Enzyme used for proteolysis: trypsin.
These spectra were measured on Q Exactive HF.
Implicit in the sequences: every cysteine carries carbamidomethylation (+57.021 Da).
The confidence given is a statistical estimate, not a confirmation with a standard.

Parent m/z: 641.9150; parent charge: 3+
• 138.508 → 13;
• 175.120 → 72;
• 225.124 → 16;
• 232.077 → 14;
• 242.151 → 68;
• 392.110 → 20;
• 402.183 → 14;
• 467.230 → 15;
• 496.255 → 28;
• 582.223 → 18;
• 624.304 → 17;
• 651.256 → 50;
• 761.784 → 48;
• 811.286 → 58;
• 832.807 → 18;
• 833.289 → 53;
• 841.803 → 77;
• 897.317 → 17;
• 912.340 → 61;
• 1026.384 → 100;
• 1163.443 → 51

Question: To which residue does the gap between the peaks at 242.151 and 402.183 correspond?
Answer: The gap amounts to 160.032; the matching residue is cysteine (C) with carbamidomethylation at residue mass 160.031.

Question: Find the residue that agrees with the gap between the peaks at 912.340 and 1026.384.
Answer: A residue mass of 114.043, that of asparagine (N), matches the observed gap of 114.044.

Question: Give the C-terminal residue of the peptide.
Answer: Arginine, written R.

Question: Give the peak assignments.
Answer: 175.120 is y1 | 225.124 is b2-NH3 | 232.077 is int(CA) | 242.151 is b2 | 392.110 is int(CAC) | 402.183 is b3 | 582.223 is y10++ | 651.256 is y6 | 761.784 is y13++ | 811.286 is y7 | 832.807 is y14-H2O++ | 833.289 is y14-NH3++ | 841.803 is y14++ | 897.317 is y15-NH3++ | 912.340 is y8 | 1026.384 is y9 | 1163.443 is y10

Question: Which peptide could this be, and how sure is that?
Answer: LQCACQHNTCGGSCDR
Assignment confidence: 99%

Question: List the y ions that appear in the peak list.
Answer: y1, y6, y7, y8, y9, y10, y13 and y14.

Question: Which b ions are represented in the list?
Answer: b2 and b3.

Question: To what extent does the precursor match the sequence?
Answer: Error -0.4 ppm vs. calculated m/z 641.9153.